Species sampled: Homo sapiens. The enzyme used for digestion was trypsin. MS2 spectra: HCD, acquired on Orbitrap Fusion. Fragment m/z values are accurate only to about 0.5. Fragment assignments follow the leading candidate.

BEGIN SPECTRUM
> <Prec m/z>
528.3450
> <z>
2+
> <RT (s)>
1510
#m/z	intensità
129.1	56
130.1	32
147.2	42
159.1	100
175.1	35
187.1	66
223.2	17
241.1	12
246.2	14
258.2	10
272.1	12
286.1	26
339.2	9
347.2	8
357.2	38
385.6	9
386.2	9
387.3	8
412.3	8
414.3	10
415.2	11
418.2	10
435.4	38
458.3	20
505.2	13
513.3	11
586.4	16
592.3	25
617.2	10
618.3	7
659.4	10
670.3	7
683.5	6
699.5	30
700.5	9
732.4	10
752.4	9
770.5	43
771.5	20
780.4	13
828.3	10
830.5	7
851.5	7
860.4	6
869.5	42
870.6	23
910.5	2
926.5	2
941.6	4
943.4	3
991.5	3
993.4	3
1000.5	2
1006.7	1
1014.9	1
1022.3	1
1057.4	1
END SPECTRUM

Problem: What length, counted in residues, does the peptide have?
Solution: 10 residues.

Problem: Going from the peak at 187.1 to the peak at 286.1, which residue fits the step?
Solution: For a gap of 99.0, the match is valine (V), with residue mass 99.1.

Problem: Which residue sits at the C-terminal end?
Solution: Lysine, written K.

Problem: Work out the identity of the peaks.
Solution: y1-H2O 129.1, y1 147.2, a2 159.1, b2 187.1, a3 258.2, b3 286.1, b4-H2O or y3-H2O 339.2, y3 or b4 357.2, y7^2 386.2, y8^2 435.4, y4 458.3, y5 586.4, y6 or b7 699.5, y7-H2O 752.4, y7 770.5, y7+i 771.5, y8-H2O 851.5, y8 869.5, y8+i 870.6

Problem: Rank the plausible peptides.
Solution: SVVALKTPIK (99%)

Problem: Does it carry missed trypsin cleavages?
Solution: The sequence shows 1: after K6.

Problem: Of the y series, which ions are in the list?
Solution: y1, y4, y5, y7 and y8.